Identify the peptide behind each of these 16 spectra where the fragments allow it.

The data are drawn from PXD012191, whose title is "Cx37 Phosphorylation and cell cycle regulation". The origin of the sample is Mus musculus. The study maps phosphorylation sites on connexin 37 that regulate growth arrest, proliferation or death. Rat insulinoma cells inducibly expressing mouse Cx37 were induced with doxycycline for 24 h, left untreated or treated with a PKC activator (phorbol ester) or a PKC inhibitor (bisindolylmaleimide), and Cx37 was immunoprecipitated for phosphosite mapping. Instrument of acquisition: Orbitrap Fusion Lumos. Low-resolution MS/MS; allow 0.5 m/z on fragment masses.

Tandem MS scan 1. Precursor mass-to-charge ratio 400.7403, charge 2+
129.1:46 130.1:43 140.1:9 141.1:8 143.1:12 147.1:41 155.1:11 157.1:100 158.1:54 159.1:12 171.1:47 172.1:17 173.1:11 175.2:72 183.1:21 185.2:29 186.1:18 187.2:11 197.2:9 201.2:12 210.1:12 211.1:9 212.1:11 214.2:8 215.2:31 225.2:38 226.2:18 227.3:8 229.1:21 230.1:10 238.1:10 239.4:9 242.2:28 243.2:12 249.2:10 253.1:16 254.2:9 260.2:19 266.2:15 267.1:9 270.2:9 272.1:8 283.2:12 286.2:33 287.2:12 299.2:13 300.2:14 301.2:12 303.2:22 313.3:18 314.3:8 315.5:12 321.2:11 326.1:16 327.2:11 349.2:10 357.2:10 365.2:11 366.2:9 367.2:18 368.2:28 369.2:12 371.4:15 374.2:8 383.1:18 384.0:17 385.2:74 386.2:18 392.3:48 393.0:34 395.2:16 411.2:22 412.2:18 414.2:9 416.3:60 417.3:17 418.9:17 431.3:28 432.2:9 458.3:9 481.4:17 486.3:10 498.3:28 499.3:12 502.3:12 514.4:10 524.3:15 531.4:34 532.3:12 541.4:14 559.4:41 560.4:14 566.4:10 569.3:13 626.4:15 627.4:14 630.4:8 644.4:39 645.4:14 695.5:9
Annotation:
- a1, 143.1
- y1-H2O, 157.1
- y1, 175.2
- a2, 214.2
- b2-NH3, 225.2
- b2, 242.2
- y2, 303.2
- b3, 313.3
- y3, 374.2
- y4, 431.3
- y4 isotope, 432.2
- b6, 498.3
- b6 isotope, 499.3
- y6, 559.4
- y6 isotope, 560.4
- b7, 626.4
- y7, 630.4
First choice: K[+42.0106]AAGGAKR [fair] or [+42.0106]-KAAGGAKR [speculative] or RLDIAGR [speculative]

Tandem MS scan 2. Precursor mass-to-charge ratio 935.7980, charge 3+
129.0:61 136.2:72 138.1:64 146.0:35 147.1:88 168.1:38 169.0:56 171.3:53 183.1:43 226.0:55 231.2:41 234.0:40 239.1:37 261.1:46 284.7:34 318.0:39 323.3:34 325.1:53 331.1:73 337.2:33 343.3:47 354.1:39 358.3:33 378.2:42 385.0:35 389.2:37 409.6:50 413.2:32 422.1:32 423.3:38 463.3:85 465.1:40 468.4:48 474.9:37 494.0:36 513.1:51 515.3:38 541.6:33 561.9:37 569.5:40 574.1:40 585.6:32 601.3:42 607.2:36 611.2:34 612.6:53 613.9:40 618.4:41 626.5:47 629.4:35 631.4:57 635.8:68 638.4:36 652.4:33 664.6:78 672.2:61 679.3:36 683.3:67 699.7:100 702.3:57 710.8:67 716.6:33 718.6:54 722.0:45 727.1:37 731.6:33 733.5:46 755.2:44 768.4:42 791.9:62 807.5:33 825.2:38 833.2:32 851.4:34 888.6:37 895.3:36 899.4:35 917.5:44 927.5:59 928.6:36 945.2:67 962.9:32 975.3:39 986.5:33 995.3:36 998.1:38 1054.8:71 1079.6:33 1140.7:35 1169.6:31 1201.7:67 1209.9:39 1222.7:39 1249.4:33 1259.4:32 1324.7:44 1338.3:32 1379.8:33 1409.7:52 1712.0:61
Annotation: none made
First choice: no reliable match

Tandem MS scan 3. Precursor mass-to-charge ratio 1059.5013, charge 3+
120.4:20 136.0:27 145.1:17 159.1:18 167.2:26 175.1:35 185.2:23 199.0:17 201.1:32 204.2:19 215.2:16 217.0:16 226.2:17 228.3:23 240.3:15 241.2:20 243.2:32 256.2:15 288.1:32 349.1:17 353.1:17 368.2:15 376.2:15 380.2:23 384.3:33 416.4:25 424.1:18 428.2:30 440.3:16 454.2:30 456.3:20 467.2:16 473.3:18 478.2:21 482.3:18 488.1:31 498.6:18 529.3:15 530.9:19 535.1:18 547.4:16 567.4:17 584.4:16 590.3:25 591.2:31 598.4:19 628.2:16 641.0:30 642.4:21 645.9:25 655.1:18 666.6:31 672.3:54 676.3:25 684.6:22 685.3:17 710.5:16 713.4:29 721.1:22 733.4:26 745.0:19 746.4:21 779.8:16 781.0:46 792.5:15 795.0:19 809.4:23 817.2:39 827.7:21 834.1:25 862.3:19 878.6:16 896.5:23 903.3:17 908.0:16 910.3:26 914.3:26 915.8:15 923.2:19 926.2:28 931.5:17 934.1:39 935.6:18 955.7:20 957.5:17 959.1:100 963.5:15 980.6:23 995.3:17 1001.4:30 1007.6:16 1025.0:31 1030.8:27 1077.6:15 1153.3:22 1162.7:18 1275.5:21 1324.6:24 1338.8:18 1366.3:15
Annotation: none made
First choice: none found

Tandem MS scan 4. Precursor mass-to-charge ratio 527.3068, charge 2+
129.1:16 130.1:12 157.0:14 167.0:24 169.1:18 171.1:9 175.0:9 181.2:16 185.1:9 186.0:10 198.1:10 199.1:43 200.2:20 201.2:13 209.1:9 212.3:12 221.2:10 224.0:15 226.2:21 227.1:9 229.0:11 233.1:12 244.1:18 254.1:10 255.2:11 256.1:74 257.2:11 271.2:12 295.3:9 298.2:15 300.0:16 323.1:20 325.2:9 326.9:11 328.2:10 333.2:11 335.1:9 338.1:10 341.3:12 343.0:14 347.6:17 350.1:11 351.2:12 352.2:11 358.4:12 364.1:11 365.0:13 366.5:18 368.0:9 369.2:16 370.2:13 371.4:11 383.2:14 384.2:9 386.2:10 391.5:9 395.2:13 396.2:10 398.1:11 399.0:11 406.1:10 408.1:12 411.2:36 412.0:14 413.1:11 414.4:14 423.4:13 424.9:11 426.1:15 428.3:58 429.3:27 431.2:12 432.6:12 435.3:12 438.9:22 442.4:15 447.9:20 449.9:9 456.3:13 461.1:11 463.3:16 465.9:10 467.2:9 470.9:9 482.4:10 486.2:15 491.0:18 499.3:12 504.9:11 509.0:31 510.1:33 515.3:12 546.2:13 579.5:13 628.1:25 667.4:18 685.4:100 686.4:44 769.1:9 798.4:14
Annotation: none made
First choice: no peptide assigned

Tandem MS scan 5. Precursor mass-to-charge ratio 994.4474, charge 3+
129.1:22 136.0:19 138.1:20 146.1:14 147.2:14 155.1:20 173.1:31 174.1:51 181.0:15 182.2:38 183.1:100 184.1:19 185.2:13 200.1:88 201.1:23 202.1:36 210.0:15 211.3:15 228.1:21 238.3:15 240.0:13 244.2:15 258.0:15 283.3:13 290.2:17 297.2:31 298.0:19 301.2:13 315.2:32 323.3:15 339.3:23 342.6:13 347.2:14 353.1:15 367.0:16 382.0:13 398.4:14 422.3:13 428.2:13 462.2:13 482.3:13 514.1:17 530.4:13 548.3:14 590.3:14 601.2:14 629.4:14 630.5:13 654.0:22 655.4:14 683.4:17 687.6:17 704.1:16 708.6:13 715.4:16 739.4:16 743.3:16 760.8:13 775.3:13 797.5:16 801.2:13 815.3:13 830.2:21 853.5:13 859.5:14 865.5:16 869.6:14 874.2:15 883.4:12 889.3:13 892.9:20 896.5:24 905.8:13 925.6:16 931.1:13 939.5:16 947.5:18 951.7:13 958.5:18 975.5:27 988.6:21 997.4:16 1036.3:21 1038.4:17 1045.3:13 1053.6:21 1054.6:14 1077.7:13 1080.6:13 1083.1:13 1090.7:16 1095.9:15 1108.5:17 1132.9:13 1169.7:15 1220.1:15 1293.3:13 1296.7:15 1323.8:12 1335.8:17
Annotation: none made
First choice: unassigned

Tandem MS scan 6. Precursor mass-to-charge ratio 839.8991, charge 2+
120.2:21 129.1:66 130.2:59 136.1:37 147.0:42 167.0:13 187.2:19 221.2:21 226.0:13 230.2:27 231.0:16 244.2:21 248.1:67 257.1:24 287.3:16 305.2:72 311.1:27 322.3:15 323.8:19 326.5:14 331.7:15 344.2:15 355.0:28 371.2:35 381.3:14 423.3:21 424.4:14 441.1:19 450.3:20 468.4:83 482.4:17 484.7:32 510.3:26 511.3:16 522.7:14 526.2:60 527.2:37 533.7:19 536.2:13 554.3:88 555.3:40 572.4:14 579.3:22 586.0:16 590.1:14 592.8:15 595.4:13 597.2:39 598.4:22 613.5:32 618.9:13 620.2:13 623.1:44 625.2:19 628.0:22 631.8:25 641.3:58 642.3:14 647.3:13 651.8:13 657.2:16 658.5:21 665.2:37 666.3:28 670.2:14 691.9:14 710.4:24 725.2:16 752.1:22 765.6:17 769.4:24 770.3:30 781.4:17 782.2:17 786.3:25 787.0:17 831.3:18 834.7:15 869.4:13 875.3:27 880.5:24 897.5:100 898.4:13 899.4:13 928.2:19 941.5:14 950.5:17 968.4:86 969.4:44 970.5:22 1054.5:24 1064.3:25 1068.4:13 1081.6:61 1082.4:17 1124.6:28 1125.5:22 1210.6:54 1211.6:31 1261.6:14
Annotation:
- imm(F), 120.2
- y1-H2O, 129.1
- imm(Y), 136.1
- y1, 147.0
- y2-H2O, 230.2
- y2, 248.1
- y3, 305.2
- y4-H2O, 450.3
- y4, 468.4
- b9++, 484.7
- b5-H2O, 536.2
- b5, 554.3
- b5 isotope, 555.3
- y5-H2O, 579.3
- y5, 597.2
- b6, 641.3
- b6 isotope, 642.3
- y6, 710.4
- b7, 769.4
- y7, 781.4
- b8-NH3, 880.5
- b8, 897.5
- b8 isotope, 898.4
- b9-H2O, 950.5
- b9, 968.4
- b9 isotope, 969.4
- b10, 1081.6
- y10, 1124.6
- y10 isotope, 1125.5
- b11, 1210.6
- b11 isotope, 1211.6
- y11, 1261.6
First choice: [-17.0265]-QGTFHSQQALEYGTK picked at isotope +1 [firm]
PTMs: ammonia loss on the N-terminus; Molecular formula: C74H108N20O25; Cleavages seen: 11 of 14

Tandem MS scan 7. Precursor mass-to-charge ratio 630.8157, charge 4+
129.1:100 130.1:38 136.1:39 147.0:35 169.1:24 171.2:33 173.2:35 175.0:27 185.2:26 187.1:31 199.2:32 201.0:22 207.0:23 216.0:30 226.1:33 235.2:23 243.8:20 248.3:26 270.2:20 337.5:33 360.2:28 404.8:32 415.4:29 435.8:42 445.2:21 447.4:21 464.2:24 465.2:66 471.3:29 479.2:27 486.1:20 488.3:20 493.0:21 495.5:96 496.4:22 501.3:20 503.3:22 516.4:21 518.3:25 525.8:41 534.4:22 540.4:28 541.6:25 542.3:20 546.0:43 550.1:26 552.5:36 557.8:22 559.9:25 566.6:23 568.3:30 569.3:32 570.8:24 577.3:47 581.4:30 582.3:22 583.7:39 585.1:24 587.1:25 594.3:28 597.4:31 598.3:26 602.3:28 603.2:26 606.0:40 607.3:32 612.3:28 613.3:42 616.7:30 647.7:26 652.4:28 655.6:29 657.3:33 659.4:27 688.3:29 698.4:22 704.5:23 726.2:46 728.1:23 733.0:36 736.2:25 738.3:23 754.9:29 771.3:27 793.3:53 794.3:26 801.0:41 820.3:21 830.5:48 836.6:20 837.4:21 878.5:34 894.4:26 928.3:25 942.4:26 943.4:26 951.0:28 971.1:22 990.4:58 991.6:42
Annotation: none made
First choice: unassigned

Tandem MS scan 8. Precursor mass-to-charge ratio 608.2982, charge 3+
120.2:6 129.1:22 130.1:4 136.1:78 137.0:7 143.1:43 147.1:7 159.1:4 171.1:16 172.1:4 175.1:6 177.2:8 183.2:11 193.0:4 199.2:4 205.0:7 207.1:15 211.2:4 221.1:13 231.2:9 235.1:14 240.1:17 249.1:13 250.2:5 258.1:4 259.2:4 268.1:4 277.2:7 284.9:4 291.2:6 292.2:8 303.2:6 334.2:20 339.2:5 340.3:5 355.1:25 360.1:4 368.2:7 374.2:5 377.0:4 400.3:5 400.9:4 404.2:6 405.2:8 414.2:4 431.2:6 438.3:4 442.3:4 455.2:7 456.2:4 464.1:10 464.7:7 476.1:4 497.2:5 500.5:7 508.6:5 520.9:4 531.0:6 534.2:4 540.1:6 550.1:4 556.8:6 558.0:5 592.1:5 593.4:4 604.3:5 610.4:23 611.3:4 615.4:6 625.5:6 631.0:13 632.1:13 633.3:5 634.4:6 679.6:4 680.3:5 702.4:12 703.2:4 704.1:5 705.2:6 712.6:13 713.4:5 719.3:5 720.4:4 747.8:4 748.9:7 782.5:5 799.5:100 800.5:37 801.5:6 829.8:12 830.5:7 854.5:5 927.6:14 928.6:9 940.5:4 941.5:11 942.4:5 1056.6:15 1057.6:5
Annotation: none made
First choice: no peptide assigned

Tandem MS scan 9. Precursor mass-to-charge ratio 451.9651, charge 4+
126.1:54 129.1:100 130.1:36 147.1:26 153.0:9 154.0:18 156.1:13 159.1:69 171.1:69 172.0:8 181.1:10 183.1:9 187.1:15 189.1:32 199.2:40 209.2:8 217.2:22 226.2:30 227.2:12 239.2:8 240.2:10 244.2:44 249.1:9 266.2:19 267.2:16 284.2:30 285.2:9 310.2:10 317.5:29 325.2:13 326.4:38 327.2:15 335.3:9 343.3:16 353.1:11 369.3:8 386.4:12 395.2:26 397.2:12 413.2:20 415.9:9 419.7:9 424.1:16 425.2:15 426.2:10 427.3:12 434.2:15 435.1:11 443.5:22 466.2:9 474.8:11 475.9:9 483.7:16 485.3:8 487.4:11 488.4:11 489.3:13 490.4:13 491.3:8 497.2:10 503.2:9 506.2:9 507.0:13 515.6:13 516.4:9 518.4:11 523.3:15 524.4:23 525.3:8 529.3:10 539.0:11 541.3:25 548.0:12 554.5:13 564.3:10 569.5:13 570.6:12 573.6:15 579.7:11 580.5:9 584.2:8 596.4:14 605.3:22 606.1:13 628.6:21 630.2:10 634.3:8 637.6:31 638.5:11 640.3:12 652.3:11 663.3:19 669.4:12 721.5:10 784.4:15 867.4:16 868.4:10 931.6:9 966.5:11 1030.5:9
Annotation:
- y1-H2O, 129.1
- y1, 147.1
- a2, 189.1
- b2-H2O, 199.2
- y2-H2O, 266.2
- y2, 284.2
- y3-H2O, 395.2
- y3, 413.2
- y7++, 466.2
- y4-H2O, 523.3
- y4, 541.3
- y9++, 579.7
- y10++, 637.6
- y5-NH3, 652.3
- y5, 669.4
- y6, 784.4
- y8, 1030.5
First choice: ESESVDKVM[+15.9949]DQKEHK [good]
PTMs: oxidation on M9; Molecular formula: C73H121N21O30S; Cleavages seen: 10 of 14

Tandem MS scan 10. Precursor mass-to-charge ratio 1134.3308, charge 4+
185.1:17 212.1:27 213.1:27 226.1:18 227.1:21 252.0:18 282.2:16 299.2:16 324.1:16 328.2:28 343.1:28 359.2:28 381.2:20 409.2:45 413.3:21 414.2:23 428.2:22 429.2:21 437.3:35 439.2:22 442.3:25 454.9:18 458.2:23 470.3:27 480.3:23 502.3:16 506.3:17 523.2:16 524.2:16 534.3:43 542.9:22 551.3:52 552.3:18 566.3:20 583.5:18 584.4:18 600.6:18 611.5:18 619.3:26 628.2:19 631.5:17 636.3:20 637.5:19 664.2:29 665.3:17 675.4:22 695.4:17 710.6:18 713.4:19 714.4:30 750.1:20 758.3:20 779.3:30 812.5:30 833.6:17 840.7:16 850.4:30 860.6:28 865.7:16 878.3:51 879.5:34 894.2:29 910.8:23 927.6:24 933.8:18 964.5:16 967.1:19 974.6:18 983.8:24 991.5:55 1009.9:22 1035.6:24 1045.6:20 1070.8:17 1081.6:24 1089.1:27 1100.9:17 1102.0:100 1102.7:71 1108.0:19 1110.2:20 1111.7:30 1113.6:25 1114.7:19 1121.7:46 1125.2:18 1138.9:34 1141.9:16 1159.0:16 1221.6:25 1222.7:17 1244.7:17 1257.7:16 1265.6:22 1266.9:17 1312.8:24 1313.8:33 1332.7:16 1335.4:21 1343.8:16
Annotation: none made
First choice: no confident match

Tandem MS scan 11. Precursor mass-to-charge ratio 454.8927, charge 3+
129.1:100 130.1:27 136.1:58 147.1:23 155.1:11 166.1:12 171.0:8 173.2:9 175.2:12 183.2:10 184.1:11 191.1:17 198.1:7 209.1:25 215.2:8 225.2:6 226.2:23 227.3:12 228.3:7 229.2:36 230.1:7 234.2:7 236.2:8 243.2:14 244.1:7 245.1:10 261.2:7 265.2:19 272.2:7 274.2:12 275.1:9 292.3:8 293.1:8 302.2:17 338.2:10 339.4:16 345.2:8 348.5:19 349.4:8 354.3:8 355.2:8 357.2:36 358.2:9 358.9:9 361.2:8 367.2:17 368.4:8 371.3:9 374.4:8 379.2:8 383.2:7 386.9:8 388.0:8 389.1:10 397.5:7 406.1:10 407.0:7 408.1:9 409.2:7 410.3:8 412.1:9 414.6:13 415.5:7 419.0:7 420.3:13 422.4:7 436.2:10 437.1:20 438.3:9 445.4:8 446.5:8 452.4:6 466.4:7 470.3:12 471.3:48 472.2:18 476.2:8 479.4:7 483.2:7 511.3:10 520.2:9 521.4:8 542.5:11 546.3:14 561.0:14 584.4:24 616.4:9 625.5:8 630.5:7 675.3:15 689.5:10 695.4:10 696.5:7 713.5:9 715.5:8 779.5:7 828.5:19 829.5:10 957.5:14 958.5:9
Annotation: none made
First choice: no peptide assigned

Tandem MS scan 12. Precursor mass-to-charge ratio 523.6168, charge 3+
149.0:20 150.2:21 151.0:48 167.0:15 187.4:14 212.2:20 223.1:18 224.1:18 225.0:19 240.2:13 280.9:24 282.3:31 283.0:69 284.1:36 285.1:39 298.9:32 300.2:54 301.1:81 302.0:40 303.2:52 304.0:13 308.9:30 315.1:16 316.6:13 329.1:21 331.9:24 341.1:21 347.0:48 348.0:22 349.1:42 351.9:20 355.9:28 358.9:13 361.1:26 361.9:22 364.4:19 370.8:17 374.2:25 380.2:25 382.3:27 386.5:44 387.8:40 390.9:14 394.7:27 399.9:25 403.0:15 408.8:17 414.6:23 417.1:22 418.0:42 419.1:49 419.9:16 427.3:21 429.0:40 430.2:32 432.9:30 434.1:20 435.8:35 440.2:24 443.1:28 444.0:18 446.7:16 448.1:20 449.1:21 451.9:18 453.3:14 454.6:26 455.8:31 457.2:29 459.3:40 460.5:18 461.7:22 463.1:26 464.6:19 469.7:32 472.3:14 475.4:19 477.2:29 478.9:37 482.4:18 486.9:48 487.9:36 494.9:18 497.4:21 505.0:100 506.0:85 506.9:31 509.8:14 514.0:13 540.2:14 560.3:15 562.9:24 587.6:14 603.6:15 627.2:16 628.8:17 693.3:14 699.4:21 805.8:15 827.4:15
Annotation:
- b5++, 300.2
- b3, 427.3
- b8++, 455.8
- y6, 560.3
First choice: [+42.0106]-KQQGDVVLVNNGAGK [tentative] or KQQGDVVLVNNGAGK[+42.0106] [speculative] or K[+42.0106]QQGDVVLVNNGAGK [speculative]

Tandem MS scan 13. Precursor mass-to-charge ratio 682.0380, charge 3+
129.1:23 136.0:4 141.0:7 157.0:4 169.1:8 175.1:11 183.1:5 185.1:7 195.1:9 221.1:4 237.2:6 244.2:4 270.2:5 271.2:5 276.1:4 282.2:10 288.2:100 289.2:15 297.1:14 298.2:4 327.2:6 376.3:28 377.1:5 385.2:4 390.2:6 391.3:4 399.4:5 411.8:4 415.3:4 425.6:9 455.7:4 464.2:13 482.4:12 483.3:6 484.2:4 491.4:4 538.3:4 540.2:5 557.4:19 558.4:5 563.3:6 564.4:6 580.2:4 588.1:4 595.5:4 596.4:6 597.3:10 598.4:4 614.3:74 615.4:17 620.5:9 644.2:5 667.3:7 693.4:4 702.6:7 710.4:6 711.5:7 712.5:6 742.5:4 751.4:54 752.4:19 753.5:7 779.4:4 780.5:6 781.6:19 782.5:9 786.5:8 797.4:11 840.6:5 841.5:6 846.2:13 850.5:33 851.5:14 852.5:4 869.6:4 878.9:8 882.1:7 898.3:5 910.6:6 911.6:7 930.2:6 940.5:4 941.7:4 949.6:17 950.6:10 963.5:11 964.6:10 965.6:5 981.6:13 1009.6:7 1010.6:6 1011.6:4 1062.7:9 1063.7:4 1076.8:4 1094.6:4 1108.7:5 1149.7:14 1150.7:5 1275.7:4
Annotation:
- y1, 175.1
- b2, 185.1
- y2-NH3, 271.2
- b3, 282.2
- y2, 288.2
- y7++, 376.3
- b5-NH3, 464.2
- b10-H2O++, 482.4
- b10++, 491.4
- b6, 538.3
- y5, 557.4
- y5 isotope, 558.4
- y6-H2O, 596.4
- b12++ or y6-NH3, 597.3
- y6, 614.3
- y6 isotope, 615.4
- y18+++, 620.5
- b7, 667.3
- y7, 751.4
- y7 isotope, 752.4
- b8, 781.6
- b8 isotope, 782.5
- y16++, 846.2
- y8, 850.5
- y8 isotope, 851.5
- b18++, 878.9
- y18++, 930.2
- y9, 949.6
- y9 isotope, 950.6
- b10-H2O, 963.5
- b10, 981.6
- y10, 1062.7
- y10 isotope, 1063.7
- b11, 1094.6
- y11, 1149.7
- y11 isotope, 1150.7
First choice: [+42.0106]-AAPAKGENLSLVVHGPGDIR picked at isotope +1 [firm]
PTMs: acetylation on the N-terminus; Molecular formula: C89H147N27O28; Cleavages seen: 15 of 19

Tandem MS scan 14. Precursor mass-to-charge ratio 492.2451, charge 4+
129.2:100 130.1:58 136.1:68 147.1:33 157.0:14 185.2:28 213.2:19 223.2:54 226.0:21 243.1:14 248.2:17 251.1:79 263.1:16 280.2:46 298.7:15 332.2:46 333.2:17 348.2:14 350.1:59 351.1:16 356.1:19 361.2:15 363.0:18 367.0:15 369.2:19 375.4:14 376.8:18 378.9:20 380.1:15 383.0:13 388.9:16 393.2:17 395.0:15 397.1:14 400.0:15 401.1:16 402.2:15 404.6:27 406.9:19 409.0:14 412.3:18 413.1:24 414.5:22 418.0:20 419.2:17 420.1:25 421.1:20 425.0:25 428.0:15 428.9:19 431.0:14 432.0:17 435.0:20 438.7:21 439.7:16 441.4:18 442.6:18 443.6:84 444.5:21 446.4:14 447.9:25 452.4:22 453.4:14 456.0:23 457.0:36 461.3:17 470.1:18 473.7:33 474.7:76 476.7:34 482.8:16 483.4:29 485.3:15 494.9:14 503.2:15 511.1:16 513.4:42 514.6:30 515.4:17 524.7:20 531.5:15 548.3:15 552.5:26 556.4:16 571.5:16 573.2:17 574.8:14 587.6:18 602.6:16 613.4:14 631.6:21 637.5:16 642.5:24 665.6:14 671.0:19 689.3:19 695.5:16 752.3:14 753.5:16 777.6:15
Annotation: none made
First choice: unknown

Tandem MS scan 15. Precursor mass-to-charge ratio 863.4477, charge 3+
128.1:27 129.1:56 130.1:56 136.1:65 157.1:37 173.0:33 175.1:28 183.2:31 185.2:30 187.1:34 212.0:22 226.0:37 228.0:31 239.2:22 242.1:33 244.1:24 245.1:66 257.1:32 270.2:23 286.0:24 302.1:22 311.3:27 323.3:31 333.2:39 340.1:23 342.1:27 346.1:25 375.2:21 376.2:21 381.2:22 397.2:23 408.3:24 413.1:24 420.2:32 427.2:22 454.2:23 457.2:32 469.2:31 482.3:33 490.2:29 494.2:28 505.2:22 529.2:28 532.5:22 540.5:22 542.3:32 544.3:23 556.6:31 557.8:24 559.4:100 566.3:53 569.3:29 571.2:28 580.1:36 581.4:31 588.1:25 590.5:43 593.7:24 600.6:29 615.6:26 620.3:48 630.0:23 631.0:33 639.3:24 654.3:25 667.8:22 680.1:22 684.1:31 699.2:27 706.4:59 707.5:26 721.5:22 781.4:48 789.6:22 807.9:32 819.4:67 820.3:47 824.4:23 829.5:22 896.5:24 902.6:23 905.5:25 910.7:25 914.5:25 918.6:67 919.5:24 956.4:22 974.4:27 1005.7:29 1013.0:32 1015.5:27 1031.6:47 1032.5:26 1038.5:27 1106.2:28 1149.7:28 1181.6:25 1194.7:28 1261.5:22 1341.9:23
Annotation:
- imm(Y), 136.1
- y1, 175.1
- b3-H2O, 311.3
- y3, 333.2
- b4, 457.2
- b5, 544.3
- y5, 559.4
- y6, 706.4
- b7-NH3, 789.6
- y7, 819.4
- b8-H2O, 902.6
- y8, 918.6
- y8 isotope, 919.5
- b18++, 1015.5
- y9, 1031.6
- y9 isotope, 1032.5
- b11, 1149.7
- y10, 1194.7
- y11, 1341.9
First choice: SKLQSYVNAGTPM[+15.9949]YLVIFPEGTR picked at isotope +1 [firm]
PTMs: oxidation on M13; Molecular formula: C117H183N29O35S; Cleavages seen: 12 of 22

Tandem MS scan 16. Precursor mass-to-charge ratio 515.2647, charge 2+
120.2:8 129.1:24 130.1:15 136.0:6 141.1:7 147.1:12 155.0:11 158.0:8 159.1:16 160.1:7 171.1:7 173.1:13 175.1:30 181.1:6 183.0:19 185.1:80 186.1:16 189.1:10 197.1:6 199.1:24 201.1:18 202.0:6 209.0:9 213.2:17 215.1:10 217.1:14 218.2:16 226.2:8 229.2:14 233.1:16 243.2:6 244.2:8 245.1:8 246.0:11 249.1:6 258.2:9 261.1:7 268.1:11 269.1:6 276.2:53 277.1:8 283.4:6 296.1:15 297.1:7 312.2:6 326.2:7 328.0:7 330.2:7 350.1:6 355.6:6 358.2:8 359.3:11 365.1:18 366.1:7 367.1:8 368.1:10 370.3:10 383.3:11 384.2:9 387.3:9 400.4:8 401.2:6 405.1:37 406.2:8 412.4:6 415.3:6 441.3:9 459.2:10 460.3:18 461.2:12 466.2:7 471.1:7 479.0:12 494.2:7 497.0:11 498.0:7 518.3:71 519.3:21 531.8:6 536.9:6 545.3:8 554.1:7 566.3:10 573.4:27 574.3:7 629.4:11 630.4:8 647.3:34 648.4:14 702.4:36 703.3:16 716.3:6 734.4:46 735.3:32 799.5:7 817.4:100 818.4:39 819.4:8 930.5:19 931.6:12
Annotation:
- a2, 155.0
- y1, 175.1
- b2, 183.0
- y2-H2O, 258.2
- a3, 268.1
- y2, 276.2
- b3, 296.1
- b4, 383.3
- y3, 405.1
- y3 isotope, 406.2
- b5-H2O, 494.2
- y4, 518.3
- y4 isotope, 519.3
- y5, 647.3
- y5 isotope, 648.4
- y6-H2O, 716.3
- y6, 734.4
First choice: [-17.0265]-QALSEIETR [firm]
PTMs: ammonia loss on the N-terminus; Molecular formula: C43H72N12O17; Cleavages seen: 7 of 8